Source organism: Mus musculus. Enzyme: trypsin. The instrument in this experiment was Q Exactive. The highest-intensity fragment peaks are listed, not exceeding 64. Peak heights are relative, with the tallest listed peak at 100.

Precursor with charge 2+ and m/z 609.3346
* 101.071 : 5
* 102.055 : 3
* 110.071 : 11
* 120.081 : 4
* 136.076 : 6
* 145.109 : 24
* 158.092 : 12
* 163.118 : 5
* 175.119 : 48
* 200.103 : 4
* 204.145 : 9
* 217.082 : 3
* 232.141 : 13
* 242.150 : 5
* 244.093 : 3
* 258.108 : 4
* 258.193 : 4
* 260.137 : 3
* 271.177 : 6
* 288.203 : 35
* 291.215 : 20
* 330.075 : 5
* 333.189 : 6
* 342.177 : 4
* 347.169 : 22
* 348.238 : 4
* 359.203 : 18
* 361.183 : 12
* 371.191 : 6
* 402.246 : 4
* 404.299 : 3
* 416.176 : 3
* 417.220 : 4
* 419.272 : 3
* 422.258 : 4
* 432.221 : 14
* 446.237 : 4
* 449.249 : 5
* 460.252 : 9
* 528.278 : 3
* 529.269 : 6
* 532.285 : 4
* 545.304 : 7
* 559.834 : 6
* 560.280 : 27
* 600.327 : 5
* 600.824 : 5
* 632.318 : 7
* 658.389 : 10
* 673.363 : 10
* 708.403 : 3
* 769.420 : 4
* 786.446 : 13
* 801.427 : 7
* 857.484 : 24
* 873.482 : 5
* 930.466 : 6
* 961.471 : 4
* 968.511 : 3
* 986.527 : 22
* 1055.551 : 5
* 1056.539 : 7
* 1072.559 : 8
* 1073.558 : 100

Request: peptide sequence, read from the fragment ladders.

Precursor m/z = 609.3346, charge = 2+, neutral mass = 1216.655 Da.

Beginning at water plus a proton (19.018), read the y ions from the C-terminus:
y1 175.119: +156.101 = R
y2 288.203: +113.084 = L/I
y4 545.304: +257.101 = perhaps A + W, or C(+57.02) + P, or E + Q (order unknown)
y5 658.389: +113.085 = L/I
y6 786.446: +128.057 = Q
y7 857.484: +71.038 = A
y8 986.527: +129.043 = E
From the end of the y ladder to the whole peptide (MH+): 231.13 = S with the terminal +144.10

In the b series, reading runs from the N-terminus and begins at a proton (1.007):
b1 232.141: +231.134 = S with the terminal +144.10
b2 361.183: +129.042 = E
b3 432.221: +71.038 = A
b4 560.280: +128.059 = Q
b5 673.363: +113.083 = L/I
b6 801.427: +128.064 = Q
b7 930.466: +129.039 = E
Step from the final b ion to the whole peptide (MH+ - H2O): 269.19 = perhaps L/I + R (order unknown)

matched_peptide = [+144.1021]-SEAQLQEIR; calculated_mass = 1216.653 Da. These steps cannot tell L from I.

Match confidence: confident
Labelled peaks:
  175.119 y1+
  288.203 y2+
  545.304 y4+
  658.389 y5+
  786.446 y6+
  857.484 y7+
  986.527 y8+
  232.141 b1+
  361.183 b2+
  432.221 b3+
  560.280 b4+
  673.363 b5+
  801.427 b6+
  930.466 b7+
  158.092 y1-NH3+
  271.177 y2-NH3+
  528.278 y4-NH3+
  769.420 y6-NH3+
  968.511 y8-H2O+
  204.145 a1+
  333.189 a2+
  532.285 a4+
  600.327 prec-H2O++
  600.824 prec-NH3++
  200.103 AQ internal
  242.150 QL internal
  258.108 QE internal
  371.191 LQE internal
  101.071 immonium Q
  102.055 immonium E
  145.109 whole tag